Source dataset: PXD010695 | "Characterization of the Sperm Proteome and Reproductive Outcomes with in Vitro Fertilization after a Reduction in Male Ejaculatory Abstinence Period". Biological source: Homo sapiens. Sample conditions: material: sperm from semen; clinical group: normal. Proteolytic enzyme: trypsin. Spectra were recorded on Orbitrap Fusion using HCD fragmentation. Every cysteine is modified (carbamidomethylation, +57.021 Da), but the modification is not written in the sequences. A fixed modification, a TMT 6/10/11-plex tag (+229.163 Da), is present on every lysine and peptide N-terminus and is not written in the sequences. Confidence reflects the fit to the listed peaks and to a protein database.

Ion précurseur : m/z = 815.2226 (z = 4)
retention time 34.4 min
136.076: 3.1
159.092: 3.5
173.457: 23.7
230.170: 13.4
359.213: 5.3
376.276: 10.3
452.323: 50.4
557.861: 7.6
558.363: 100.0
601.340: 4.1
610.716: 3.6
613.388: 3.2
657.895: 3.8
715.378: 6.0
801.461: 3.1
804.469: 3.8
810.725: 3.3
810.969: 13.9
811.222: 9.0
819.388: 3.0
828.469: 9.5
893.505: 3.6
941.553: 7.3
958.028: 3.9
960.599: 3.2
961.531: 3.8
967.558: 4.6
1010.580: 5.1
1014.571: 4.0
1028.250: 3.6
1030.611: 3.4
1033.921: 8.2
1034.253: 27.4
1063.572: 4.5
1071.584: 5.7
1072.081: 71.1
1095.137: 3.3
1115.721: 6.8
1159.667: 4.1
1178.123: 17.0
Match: ELENIIQETEKELDPDGLKK (0.99)
Molecular formula: C133[13C]16H249N29[15N]4O46 | Monoisotopic mass: 3256.8578 Da | Mass error: +1.1 ppm | Explained intensity: 75% | Bonds covered: 14 of 19 | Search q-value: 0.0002 | Species: Homo sapiens | Observed mass: 3256.861 Da
Annotation: {"558.363": "y6²⁺", "1072.081": "b14²⁺", "452.323": "y4²⁺", "1178.123": "b16²⁺", "810.969": "precursor-NH3⁴⁺", "230.170": "tag ion", "376.276": "y1", "828.469": "b5", "811.222": "precursor-NH3⁴⁺ isotope", "941.553": "b6", "1115.721": "y6", "715.378": "b4", "359.213": "b1", "1063.572": "b14-NH3²⁺", "601.340": "b3", "1014.571": "b13²⁺", "958.028": "b12²⁺", "961.531": "b19³⁺", "610.716": "y10³⁺", "893.505": "b11²⁺", "1030.611": "y12²⁺", "810.725": "precursor-H2O⁴⁺", "1095.137": "y13²⁺"}